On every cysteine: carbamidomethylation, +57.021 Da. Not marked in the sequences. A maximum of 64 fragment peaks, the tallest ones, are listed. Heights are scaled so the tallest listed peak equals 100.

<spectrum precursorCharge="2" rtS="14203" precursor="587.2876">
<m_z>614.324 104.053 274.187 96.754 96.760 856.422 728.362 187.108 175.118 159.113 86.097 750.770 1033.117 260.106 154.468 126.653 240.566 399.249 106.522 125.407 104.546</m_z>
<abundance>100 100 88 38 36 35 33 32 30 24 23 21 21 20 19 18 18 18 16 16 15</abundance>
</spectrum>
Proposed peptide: VSMGANPQDVR (0.99)
Formula: C47H80N16O17S
Calculated monoisotopic mass: 1172.5608 Da
Mass error: -0.1 ppm
Explained intensity: 64%
Bond coverage: 6 of 10
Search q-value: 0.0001
Protein match: Heat shock protein 60 (TRIADDRAFT_54071, B3RR11)
Marked peaks:
- imm. M, 104.053
- a2, 159.113
- y1, 175.118
- b2, 187.108
- int(MGA), 260.106
- y2, 274.187
- y5, 614.324
- y6, 728.362
- y8, 856.422

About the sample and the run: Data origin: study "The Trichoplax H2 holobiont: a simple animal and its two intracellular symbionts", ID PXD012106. The sample is from Trichoplax sp. H2. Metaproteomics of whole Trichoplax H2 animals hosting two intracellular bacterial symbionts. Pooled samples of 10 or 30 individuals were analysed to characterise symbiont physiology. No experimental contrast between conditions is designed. Conditions of this sample: material: whole animals. Proteins were proteolysed with trypsin. Run on Q Exactive, fragmented with HCD.